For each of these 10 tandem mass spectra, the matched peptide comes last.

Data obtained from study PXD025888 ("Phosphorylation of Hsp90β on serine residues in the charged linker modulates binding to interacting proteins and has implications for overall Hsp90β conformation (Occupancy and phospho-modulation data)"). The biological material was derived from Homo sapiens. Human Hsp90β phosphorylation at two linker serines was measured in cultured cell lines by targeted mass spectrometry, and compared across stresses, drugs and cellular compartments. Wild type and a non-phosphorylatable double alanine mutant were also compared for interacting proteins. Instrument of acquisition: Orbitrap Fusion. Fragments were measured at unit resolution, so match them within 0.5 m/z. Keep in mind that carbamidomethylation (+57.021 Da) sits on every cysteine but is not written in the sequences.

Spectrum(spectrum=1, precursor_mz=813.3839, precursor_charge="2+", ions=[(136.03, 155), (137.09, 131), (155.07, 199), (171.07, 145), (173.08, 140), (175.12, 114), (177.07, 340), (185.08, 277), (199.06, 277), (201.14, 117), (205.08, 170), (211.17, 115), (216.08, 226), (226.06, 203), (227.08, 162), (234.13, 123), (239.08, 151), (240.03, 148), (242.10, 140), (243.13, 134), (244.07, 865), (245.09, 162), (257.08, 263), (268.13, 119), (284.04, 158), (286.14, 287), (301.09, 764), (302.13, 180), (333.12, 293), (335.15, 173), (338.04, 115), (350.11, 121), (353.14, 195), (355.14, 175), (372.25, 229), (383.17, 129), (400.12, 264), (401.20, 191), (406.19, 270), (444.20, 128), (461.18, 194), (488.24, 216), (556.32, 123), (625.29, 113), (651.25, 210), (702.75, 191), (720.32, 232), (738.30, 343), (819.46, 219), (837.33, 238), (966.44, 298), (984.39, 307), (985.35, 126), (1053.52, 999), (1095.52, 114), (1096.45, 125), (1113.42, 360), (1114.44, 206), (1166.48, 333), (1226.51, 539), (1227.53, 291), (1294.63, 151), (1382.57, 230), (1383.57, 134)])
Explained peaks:
imm. Y	136.03
y1	155.07
a2	216.08
b2-H2O	226.06
b2	244.07
y2-H2O	268.13
b3-NH3	284.04
y2	286.14
b3	301.09
y3-H2O or b4-NH3	383.17
b4	400.12
y4	488.24
b6-NH3	625.29
y5	651.25
y6	738.30
y7	837.33
y8	984.39
y8 iso1	985.35
y9-NH3	1096.45
y9	1113.42
y9 iso1	1114.44
y10	1226.51
y10 iso1	1227.53
y12	1382.57
y12 iso1	1383.57
Possible identities:
1) NEGVIEFVSYSDMK[Label:13C(6)15N(2)]: 0.99

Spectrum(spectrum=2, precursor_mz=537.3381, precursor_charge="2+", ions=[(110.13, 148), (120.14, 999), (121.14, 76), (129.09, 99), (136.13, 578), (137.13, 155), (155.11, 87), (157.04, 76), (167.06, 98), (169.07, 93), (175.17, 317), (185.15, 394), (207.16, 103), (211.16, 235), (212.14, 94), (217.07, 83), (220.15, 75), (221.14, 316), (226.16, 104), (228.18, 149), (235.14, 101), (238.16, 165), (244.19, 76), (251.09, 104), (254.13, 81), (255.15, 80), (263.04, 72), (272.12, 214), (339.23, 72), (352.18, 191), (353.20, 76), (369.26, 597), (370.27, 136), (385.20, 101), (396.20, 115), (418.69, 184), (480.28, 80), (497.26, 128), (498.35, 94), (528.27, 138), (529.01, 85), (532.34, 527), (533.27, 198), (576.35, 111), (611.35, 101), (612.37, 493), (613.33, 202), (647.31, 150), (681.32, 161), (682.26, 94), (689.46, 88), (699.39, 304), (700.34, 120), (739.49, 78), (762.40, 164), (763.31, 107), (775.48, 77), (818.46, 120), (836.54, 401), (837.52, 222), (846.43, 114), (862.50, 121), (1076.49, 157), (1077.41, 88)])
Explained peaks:
y1-H2O	167.06
y1	185.15
b2-H2O	220.15
b2-NH3	221.14
b2	238.16
y2-H2O	254.13
y2	272.12
y3	385.20
y7^2	418.69
y4-H2O	480.28
p-H2O^2	528.27
b5	576.35
y5	611.35
b6	689.46
y6	739.49
y7-H2O	818.46
y7	836.54
y7 iso1	837.52
Possible identities:
1) AR[Label:13C(6)15N(4)]PQLILSR[Label:13C(6)15N(4)]: 0.99

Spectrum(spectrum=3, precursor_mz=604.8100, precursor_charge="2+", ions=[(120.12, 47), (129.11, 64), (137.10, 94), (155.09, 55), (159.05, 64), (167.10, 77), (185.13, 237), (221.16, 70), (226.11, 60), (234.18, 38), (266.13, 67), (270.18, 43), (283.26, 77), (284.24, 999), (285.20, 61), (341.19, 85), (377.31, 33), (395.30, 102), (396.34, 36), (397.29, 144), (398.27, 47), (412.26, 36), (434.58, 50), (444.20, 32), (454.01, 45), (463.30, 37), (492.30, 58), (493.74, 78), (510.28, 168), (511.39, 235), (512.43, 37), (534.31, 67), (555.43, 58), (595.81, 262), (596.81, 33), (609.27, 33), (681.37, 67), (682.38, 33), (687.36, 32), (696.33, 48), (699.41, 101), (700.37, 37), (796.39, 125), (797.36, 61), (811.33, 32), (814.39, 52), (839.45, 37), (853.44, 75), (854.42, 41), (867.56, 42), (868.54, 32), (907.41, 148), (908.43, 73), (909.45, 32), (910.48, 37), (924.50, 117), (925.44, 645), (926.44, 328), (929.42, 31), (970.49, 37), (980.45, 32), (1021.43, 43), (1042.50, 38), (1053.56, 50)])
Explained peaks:
y1-H2O	167.10
y1	185.13
y2-H2O	266.13
y2	284.24
y6-H2O^2	341.19
b3-H2O	377.31
b3	395.30
b3 iso1	396.34
b4-H2O	492.30
b4	510.28
p-H2O^2	595.81
b5	609.27
y6-H2O	681.37
b6	696.33
y6	699.41
y6 iso1	700.37
y7-H2O	796.39
y7	814.39
b8-H2O	907.41
b8	925.44
b8 iso1	926.44
y8	929.42
y9	1042.50
Possible identities:
1) R[Label:13C(6)15N(4)]LDDVSNDVR[Label:13C(6)15N(4)]: 0.99

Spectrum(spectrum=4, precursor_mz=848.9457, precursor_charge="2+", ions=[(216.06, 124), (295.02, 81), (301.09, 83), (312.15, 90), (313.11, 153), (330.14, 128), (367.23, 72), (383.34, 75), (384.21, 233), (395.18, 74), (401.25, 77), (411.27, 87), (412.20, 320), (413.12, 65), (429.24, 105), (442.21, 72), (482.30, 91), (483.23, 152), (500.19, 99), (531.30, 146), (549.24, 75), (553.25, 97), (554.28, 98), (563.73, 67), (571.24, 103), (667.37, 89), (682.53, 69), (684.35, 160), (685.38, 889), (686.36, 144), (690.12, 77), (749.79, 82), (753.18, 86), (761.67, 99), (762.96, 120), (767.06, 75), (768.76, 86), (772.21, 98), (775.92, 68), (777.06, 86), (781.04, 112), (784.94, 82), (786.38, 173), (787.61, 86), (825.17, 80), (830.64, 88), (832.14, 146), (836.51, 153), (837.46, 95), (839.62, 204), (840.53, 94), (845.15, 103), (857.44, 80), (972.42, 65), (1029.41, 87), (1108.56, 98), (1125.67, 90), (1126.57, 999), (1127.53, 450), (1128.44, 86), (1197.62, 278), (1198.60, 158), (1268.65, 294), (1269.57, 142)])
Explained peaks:
b2	216.06
b3-H2O	312.15
b3-NH3	313.11
b3	330.14
a4	401.25
b4-NH3	412.20
b4-NH3 iso1	413.12
b4 or y8^2	429.24
b5-H2O	482.30
b5-NH3	483.23
b5	500.19
b6-H2O	553.25
b6-NH3	554.28
y11^2	563.73
b6	571.24
y6-H2O	667.37
y14^2	684.35
y6	685.38
y6 iso1	686.36
y16-H2O^2	775.92
y16^2	784.94
y7	786.38
y8	857.44
y9	972.42
y10	1029.41
y11-H2O	1108.56
y11	1126.57
y11 iso1	1127.53
y12	1197.62
y12 iso1	1198.60
y13	1268.65
y13 iso1	1269.57
Possible identities:
1) QSNVAAPGDATPPAEK[Label:13C(6)15N(2)]K[Label:13C(6)15N(2)]: 0.99

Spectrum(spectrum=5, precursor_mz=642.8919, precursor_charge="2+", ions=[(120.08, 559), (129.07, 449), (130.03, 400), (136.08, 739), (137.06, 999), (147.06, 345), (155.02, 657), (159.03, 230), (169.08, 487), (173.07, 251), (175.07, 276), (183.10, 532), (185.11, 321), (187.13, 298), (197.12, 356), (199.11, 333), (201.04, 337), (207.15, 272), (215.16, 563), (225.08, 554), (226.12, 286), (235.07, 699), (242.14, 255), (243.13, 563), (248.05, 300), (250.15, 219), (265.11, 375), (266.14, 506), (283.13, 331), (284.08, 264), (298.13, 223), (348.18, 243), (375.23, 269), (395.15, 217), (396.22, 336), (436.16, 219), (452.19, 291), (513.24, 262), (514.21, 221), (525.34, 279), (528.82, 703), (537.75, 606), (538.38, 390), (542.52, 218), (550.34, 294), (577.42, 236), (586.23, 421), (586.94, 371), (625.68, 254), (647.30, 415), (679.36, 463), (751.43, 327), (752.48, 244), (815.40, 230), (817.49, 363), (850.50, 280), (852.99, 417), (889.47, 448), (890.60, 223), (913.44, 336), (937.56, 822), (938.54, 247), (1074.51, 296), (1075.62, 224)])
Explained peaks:
y1-H2O	137.06
y1	155.02
a2	183.10
y2-H2O	265.11
y2	283.13
b3	348.18
y3	396.22
y4	525.34
y9^2	537.75
y10-H2O^2	577.42
y10^2	586.23
b6	647.30
y6	751.43
y7	850.50
b8	889.47
b8 iso1	890.60
y8	937.56
y8 iso1	938.54
y9	1074.51
y9 iso1	1075.62
Possible identities:
1) LPHSVLLEIQK[Label:13C(6)15N(2)]: 0.99

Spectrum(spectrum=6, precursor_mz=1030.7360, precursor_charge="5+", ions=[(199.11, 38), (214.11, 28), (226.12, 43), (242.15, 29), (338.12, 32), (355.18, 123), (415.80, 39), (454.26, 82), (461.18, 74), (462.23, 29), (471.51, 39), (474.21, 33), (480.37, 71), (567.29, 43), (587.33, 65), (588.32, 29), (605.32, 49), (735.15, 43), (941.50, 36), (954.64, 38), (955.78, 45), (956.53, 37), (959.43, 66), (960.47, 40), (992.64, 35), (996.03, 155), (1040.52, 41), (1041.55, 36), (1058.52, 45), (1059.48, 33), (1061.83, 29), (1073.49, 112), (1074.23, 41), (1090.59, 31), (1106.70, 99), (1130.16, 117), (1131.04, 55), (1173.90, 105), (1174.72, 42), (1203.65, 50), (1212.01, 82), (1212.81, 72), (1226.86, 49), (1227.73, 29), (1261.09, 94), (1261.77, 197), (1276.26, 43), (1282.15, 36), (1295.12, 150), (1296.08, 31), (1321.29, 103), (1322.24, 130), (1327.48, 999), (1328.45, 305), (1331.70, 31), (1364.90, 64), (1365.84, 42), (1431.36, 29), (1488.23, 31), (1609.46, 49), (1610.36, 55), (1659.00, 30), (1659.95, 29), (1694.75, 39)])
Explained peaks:
a2	214.11
b2	242.15
b3-NH3	338.12
b3	355.18
b5-H2O	587.33
b5	605.32
b8-H2O	941.50
y23^3	954.64
b8	959.43
b8 iso1	960.47
b9-H2O	1040.52
b9	1058.52
b9 iso1	1059.48
y26^3 or y9-NH3	1073.49
y9	1090.59
y27^3	1106.70
y28^3	1130.16
y29^3	1173.90
y10	1203.65
y30^3	1212.01
y20^2	1226.86
y31^3	1261.09
y32^3	1295.12
y33^3	1327.48
y11	1331.70
y23^2	1431.36
y26^2	1609.46
y27^2	1659.00
Possible identities:
1) QLISYPQEVIPTFDMAVNEIFFDR[Label:13C(6)15N(4)]YPDSILEHQIQVR[Label:13C(6)15N(4)]PFNALK[Label:13C(6)15N(2)]: 0.98

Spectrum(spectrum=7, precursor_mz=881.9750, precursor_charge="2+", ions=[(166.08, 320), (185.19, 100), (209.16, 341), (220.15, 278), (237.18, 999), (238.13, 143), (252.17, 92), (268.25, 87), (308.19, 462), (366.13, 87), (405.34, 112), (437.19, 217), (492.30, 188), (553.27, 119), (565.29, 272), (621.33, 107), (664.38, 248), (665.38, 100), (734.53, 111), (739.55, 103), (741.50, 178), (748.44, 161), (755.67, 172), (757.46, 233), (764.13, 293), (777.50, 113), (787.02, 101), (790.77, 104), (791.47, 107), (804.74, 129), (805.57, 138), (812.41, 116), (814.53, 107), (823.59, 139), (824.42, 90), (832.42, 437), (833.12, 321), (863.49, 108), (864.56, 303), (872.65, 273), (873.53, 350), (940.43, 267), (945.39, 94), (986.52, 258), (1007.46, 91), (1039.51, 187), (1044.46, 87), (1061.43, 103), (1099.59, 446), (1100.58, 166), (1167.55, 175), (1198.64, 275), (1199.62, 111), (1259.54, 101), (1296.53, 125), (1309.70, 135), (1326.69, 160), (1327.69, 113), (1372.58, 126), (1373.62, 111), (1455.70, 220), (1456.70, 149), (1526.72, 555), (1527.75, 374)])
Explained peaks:
a2	209.16
b2	237.18
y2	268.25
b3	308.19
y3	405.34
b4	437.19
y4	492.30
b5	565.29
y5	621.33
b6	664.38
b6 iso1	665.38
b13^2	748.44
y6	757.46
y13^2	764.13
b7	777.50
y14-H2O^2	823.59
y14^2	832.42
a8	863.49
y8	986.52
y9	1099.59
y9 iso1	1100.58
y10	1198.64
y10 iso1	1199.62
y11-NH3	1309.70
y11	1326.69
y11 iso1	1327.69
y12	1455.70
y12 iso1	1456.70
y13	1526.72
y13 iso1	1527.75
Possible identities:
1) VHAEQVLNDK[Label:13C(6)15N(2)]ESHIK[Label:13C(6)15N(2)]: 0.99

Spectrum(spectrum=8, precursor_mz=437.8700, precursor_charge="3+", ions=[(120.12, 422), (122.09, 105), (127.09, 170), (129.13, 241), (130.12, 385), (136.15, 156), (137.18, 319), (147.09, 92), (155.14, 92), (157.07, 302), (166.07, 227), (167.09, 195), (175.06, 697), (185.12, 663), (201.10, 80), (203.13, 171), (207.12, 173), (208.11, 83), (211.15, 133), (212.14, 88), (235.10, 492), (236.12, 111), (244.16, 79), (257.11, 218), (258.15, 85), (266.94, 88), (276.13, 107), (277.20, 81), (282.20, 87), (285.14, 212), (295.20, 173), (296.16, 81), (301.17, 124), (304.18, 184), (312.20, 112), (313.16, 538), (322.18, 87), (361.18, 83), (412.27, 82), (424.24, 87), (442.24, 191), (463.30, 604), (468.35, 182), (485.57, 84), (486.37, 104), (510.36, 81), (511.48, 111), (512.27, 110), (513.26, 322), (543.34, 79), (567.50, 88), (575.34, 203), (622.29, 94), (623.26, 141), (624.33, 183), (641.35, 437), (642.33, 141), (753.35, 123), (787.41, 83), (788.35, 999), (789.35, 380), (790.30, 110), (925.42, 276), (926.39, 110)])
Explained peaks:
imm. F	120.12
y2^2	157.07
a2	175.06
y1	185.12
b2	203.13
y4^2	257.11
y2-H2O	295.20
y2	313.16
y3-H2O	424.24
y3	442.24
y7^2	463.30
y4	513.26
y5-NH3	624.33
y5	641.35
y5 iso1	642.33
y6	788.35
y6 iso1	789.35
y7	925.42
y7 iso1	926.39
Possible identities:
1) DSSPHFQAEQR[Label:13C(6)15N(4)]: 0.99

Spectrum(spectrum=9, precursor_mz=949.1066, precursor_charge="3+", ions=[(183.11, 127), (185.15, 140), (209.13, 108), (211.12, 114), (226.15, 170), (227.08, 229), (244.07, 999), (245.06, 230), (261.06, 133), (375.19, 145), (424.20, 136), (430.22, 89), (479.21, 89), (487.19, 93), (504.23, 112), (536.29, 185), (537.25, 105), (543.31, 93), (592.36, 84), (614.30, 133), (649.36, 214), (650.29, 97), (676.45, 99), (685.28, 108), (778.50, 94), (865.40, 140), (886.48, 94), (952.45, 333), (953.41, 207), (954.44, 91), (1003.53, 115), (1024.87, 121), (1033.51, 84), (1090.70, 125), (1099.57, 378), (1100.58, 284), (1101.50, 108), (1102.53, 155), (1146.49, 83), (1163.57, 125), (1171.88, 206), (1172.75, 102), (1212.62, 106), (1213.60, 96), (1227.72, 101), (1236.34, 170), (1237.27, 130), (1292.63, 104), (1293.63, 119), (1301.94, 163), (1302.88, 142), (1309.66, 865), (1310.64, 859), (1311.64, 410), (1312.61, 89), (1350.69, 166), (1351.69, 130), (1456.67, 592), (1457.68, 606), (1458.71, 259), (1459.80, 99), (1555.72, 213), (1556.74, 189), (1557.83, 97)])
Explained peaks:
y1	185.15
b2-H2O	226.15
b2-NH3	227.08
b2	244.07
b3	375.19
y3	479.21
b4-NH3	487.19
b4	504.23
y4	536.29
y5	649.36
y5 iso1	650.29
y13^2 or y6	778.50
y7	865.40
y8	952.45
y8 iso1	953.41
y17^2	1024.87
y9	1099.57
y9 iso1	1100.58
b19-H2O^2	1146.49
y19^2	1171.88
y10	1212.62
y10 iso1	1213.60
y20^2	1236.34
y11-NH3 or y21-H2O^2	1292.63
y21^2	1301.94
y11	1309.66
y11 iso1	1310.64
y12	1456.67
y12 iso1	1457.68
y13	1555.72
y13 iso1	1556.74
Possible identities:
1) DQMEYMLQNHVFPLFSSELGYMR[Label:13C(6)15N(4)]: 0.99

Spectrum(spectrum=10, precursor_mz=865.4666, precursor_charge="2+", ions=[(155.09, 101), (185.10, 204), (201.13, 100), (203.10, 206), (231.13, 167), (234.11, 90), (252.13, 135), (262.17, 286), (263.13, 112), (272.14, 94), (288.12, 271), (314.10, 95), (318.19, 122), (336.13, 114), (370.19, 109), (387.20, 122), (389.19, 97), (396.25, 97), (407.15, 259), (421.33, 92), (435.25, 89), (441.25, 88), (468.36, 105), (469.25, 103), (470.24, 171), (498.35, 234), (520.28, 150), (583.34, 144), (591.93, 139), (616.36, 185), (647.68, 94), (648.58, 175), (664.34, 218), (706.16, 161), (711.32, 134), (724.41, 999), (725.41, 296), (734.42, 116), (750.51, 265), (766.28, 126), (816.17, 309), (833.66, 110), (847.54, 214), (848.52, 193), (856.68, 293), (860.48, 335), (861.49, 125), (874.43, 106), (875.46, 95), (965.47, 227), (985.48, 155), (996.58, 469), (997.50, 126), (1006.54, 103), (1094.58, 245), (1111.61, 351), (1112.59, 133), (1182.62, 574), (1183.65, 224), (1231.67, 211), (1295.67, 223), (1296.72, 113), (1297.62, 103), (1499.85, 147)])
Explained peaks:
y1	185.10
a2	203.10
b2	231.13
b3	288.12
y3	370.19
a4	407.15
b4	435.25
y4	498.35
a5	520.28
y10^2	591.93
y11^2	648.58
y6	724.41
y6 iso1	725.41
b7	734.42
y13^2	750.51
y14^2	816.17
p-H2O^2	856.68
y7	860.48
y7 iso1	861.49
y8	996.58
y8 iso1	997.50
b9	1006.54
y9-NH3	1094.58
y9	1111.61
y9 iso1	1112.59
y10	1182.62
y10 iso1	1183.65
y11	1295.67
y11 iso1	1296.72
y13	1499.85
Possible identities:
1) VMGFLADK[Label:13C(6)15N(2)]K[Label:13C(6)15N(2)]PEQGQR[Label:13C(6)15N(4)]: 0.99